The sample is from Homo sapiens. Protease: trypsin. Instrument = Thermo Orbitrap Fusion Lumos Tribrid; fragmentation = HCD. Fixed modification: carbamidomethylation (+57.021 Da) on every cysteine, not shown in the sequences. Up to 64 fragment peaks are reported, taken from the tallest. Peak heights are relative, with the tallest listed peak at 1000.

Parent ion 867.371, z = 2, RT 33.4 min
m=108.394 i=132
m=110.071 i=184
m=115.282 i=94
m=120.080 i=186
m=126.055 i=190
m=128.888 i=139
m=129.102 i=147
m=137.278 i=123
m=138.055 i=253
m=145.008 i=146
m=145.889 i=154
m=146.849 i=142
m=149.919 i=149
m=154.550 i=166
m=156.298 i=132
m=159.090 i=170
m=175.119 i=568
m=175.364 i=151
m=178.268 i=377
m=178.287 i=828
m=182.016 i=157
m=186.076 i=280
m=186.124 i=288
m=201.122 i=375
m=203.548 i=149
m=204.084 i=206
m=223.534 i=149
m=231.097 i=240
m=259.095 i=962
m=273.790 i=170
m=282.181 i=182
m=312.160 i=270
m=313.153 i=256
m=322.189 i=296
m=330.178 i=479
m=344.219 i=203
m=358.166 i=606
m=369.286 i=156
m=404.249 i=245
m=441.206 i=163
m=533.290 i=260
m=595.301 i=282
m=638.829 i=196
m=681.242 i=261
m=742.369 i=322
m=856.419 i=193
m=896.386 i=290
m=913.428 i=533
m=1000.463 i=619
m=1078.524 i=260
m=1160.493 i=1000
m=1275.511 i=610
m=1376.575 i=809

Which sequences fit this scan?
GSNVTDCSGNFCLFR (very strong, 99%)

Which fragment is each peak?
  1160.493 y9
  1376.575 y11
  1000.463 y8
  1275.511 y10
  358.166 b4
  175.119 y1
  913.428 y7
  330.178 a4
  742.369 y5
  322.189 y2
  595.301 y4
  856.419 y6
  120.080 imm F
  441.206 b5-H2O

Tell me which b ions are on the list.
b4.